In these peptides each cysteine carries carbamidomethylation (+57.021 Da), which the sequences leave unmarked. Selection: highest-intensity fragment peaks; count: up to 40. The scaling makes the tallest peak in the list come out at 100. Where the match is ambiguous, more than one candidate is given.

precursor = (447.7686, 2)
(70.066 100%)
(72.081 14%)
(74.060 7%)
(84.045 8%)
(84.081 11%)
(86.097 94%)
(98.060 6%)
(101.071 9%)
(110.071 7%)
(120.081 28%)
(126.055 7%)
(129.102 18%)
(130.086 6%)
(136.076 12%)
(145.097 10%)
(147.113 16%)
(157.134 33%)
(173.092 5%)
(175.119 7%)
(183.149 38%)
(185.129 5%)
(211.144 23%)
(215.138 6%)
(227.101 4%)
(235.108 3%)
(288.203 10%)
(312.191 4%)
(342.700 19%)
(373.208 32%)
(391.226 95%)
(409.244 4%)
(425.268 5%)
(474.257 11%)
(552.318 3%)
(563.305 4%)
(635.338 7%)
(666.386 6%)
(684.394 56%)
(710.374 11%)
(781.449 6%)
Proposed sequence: IPPLTPEK (near certain, 99%)
Formula: C42H71N9O12 | Calculated monoisotopic mass: 893.5222 Da | Matched intensity: 76% | Bond coverage: 5 of 7 | From protein: EDE1 protein (SMACR_08160, A0A8S8ZCT8) | Organism: Sordaria macrospora | Order not fixed by the main ion series: P3-L4, P6-E7
Ion assignments: imm. P 70.066, imm. T 74.060, imm. E-18 84.045, imm. K-17 84.081, imm. L/I 86.097, y1-18 129.102, y1-17 130.086, y1 147.113, a2 183.149, b2 211.144, int LT 215.138, int PE 227.101, int PLT 312.191, y6^2 342.700, y3 373.208, y7^2 391.226, int PPLT 409.244, y4 474.257, int PPLTPE 635.338, y6-18 666.386, y6 684.394, y7 781.449

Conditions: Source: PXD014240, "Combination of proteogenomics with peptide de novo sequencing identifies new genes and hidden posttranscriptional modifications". Organism(s): Sordaria macrospora. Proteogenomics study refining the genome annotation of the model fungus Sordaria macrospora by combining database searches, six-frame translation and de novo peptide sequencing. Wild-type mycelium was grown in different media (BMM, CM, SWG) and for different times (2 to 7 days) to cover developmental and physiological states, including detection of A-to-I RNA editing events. The sample was digested using trypsin.